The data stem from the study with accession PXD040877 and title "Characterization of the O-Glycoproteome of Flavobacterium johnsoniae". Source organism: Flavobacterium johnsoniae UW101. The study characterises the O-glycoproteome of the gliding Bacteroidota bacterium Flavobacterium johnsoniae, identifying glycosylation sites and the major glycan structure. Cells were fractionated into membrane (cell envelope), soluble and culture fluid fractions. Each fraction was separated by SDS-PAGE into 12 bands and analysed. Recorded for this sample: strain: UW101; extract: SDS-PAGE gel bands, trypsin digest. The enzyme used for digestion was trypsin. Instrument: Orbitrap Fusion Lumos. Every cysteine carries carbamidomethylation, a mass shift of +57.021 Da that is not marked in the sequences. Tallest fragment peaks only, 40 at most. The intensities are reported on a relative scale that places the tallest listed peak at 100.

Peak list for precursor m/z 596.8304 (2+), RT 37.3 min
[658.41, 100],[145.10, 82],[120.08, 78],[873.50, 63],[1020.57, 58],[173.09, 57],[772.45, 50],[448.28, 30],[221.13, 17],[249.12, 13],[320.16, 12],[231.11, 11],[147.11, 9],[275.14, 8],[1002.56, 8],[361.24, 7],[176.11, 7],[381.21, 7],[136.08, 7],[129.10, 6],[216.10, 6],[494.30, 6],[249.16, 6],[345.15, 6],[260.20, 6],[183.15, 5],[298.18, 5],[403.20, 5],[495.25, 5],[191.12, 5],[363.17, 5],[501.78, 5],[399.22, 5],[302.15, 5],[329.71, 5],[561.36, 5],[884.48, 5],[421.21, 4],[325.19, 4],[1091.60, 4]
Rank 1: TAFTNPISTLK
Match probability: 99%
PTMs: none | Formula: C54H89N13O17 | Precursor mass error: -3.1 ppm | Intensity explained: 92% | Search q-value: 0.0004 | Protein's organism: Flavobacterium johnsoniae | Neutral mass: 1191.646 Da | Termini: one end was not made by the enzyme | Residues the ladder does not order: none
Ion assignments:
120.08: F immonium
129.10: y1-H2O
145.10: a2
147.11: y1
173.09: b2
216.10: int TN
221.13: int FT-CO
231.11: int FT-H2O
249.12: int FT
260.20: y2
298.18: int PIS
302.15: b3-H2O
320.16: b3
325.19: int NPI
329.71: y6++
345.15: int FTN-H2O
361.24: y3
363.17: int FTN
399.22: int PIST
403.20: b4-H2O
421.21: b4
448.28: y4
501.78: y9-H2O++
561.36: y5
658.41: y6
772.45: y7
873.50: y8
1002.56: y9-H2O
1020.57: y9
1091.60: y10